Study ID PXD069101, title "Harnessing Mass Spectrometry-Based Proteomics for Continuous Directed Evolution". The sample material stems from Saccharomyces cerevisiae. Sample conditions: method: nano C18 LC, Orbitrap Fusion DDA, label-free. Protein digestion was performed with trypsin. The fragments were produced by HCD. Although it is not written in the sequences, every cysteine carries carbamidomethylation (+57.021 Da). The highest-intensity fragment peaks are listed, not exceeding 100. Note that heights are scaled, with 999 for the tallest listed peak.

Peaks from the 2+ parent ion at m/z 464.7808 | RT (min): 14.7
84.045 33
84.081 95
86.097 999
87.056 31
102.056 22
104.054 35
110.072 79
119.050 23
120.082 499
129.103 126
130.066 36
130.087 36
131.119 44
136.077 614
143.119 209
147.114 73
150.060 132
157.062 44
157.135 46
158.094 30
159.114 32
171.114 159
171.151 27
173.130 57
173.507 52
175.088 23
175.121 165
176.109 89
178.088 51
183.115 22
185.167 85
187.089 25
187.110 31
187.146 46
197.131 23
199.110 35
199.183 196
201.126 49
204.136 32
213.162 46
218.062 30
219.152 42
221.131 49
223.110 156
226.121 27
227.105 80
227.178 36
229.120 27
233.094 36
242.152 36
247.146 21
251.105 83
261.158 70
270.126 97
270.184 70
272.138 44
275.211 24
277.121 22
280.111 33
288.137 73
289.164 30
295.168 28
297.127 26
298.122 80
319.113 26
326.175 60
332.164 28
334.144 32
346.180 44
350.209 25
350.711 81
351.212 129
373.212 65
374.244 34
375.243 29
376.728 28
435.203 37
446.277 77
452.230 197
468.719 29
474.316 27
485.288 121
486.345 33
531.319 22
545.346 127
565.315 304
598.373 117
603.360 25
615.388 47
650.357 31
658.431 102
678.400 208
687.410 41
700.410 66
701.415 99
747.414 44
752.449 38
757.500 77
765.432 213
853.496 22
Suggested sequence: LQNRRNK, low, 45%; else IQGRRGNK, very low, 15%
What each peak is, taking the likeliest candidate: y1 = 147.114 | y2 = 261.158 | y5 = 687.410 | b2 = 242.152 | y1-H2O = 129.103 | y1-NH3 = 130.087 | Imm-Q-NH3 = 84.045 | Imm-K-NH3 = 84.081 | Imm-L/I = 86.097 | Imm-N = 87.056